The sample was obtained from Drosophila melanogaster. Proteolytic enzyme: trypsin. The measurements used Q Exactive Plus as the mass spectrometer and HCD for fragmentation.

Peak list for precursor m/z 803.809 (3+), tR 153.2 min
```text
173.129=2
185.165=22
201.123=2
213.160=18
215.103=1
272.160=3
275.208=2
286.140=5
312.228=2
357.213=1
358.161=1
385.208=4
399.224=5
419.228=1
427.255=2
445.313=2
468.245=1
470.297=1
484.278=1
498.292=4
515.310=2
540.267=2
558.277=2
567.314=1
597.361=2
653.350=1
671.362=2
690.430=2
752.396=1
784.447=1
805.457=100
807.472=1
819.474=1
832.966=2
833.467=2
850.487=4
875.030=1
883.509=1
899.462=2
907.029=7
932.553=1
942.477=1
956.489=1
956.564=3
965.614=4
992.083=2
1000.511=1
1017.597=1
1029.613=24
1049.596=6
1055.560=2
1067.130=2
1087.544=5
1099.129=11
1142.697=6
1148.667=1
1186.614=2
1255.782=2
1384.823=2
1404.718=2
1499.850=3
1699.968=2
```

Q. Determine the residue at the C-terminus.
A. Lysine, symbol K.

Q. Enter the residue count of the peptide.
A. The peptide has 22 residues.

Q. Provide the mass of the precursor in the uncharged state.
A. The calculation (m/z − 1.00728) × 3 returns 2408.405 Da.

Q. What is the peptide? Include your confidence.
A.
1) IVVDAVLSLDELLPLNM(ox)IGIKK, probability 99%

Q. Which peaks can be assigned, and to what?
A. y2 = 275.208; y4 = 445.313; y7 = 819.474; y8 = 932.553; y9 = 1029.613; y9^2 = 515.310; y10 = 1142.697; y11 = 1255.782; y12 = 1384.823; y13 = 1499.850; y15 = 1699.968; y15^2 = 850.487; y16^2 = 907.029; y17^2 = 956.564; y18^2 = 992.083; y19^2 = 1049.596; y20^2 = 1099.129; y21^2 = 1148.667; b2 = 213.160; b3 = 312.228; b4 = 427.255; b5 = 498.292; b6 = 597.361; y9-64 = 965.614; y16-64^2 = 875.030; y19-64^2 = 1017.597; y20-64^2 = 1067.130; a2 = 185.165; a5 = 470.297; LS-28 internal = 173.129; LS internal = 201.123; VD internal = 215.103; VDA internal = 286.140; LDE internal = 358.161; VVDA internal = 385.208; DAVL internal = 399.224

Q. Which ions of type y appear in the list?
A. y2, y4, y7, y8, y9, y10, y11, y12, y13, y15, y16, y17, y18, y19, y20 and y21.